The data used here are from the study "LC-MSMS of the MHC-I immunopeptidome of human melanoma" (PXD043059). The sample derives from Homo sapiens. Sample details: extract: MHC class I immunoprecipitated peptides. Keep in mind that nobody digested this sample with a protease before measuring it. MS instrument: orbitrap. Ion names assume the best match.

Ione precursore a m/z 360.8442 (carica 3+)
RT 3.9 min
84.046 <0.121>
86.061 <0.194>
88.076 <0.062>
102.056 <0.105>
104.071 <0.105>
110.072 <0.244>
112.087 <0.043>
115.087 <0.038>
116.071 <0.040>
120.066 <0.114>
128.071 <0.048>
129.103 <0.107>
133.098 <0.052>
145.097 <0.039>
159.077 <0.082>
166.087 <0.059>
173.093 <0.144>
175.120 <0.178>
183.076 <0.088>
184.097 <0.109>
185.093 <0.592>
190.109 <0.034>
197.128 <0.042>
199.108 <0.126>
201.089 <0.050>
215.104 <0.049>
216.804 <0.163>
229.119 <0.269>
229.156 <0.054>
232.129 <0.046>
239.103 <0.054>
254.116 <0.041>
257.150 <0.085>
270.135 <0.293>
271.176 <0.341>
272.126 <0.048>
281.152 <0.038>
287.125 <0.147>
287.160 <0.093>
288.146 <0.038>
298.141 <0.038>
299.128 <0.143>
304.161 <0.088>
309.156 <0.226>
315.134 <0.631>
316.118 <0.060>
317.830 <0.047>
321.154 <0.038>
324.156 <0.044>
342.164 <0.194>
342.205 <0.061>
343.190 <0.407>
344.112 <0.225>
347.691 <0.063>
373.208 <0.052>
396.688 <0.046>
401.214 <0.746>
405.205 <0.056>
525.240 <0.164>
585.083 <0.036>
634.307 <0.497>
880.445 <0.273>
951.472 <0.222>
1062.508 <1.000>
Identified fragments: 175.120 y1 +R, 304.161 y2 +E, 401.214 y3 +P, 347.691 y5++ +RH, 405.205 y6++ +D, 880.445 y7 +A, 951.472 y8 +A, 317.830 y8+++, 201.089 b2 +EA, 272.126 b3 +A, 396.688 y6-NH3++, 183.076 b2-H2O, 254.116 b3-H2O, 525.240 b5-H2O, 102.056 a1, 173.093 a2, 84.046 immonium E-H2O, 110.072 immonium H, 112.087 immonium R-NH3
Top candidate: EAADRHPER
Probability: 99%
Mods: none | Calculated mass: 1079.5108 Da | Matched intensity: 28% | Cleavages seen: 7 of 8 | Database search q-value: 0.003 | Source protein: Coiled-coil domain-containing protein 124 (CCDC124, Q96CT7) | Location: 159-167 | Protein's organism: Homo sapiens | Order not fixed by the main ion series: R5-H6